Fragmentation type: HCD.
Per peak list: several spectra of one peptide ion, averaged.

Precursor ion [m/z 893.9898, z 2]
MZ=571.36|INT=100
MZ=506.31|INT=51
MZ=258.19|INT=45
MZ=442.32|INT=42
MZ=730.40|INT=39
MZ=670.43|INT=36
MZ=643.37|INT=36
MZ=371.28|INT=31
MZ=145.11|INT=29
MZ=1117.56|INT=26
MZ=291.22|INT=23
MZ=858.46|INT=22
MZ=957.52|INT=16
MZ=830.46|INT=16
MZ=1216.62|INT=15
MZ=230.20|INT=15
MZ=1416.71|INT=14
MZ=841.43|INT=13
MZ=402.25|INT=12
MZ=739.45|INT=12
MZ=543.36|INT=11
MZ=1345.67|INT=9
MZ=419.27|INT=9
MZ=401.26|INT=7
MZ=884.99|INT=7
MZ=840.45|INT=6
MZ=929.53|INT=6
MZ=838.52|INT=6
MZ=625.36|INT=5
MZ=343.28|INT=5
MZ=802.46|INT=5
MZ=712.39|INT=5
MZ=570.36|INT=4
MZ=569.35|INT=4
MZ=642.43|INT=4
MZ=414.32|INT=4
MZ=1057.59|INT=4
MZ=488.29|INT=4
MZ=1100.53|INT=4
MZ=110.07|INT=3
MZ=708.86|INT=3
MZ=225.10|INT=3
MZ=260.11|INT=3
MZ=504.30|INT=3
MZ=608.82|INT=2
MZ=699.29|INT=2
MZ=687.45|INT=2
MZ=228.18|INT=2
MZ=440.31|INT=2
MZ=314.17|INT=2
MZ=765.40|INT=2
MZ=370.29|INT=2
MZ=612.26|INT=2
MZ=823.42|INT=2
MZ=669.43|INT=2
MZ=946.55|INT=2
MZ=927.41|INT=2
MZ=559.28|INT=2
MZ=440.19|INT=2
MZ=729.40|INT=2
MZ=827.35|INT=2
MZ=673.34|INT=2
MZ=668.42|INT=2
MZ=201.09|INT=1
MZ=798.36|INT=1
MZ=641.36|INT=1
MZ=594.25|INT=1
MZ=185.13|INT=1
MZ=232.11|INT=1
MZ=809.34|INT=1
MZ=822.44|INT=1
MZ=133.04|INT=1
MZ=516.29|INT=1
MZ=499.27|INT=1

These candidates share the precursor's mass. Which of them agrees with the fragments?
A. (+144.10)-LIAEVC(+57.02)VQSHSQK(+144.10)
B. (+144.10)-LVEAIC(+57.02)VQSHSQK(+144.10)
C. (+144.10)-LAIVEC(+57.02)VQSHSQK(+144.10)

Option A, (+144.10)-LIAEVC(+57.02)VQSHSQK(+144.10). Matches (b and y ions) = 24 for A, 16 for B and 19 for C.

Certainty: confident
Annotated peaks: 291.22 y1, 419.27 y2, 506.31 y3, 643.37 y4, 730.40 y5, 858.46 y6, 957.52 y7, 1117.56 y8, 559.28 y8 2+, 1216.62 y9, 608.82 y9 2+, 1345.67 y10, 673.34 y10 2+, 1416.71 y11, 708.86 y11 2+, 765.40 y12 2+, 258.19 b1, 371.28 b2, 442.32 b3, 571.36 b4, 670.43 b5, 830.46 b6, 929.53 b7, 1057.59 b8, 401.26 y2-H2O, 402.25 y2-NH3, 488.29 y3-H2O, 625.36 y4-H2O, 712.39 y5-H2O, 840.45 y6-H2O, 841.43 y6-NH3, 1100.53 y8-NH3, 230.20 a1, 343.28 a2, 414.32 a3, 543.36 a4, 642.43 a5, 802.46 a6, 884.99 precursor-H2O 2+, 185.13 IA internal, 201.09 AE internal, 225.10 SH internal, 232.11 VC(+57.02)-CO internal, 260.11 VC(+57.02) internal, 314.17 IAE internal, 440.19 QSHS internal, 110.07 imm H, 133.04 imm C(cam), 145.11 whole tag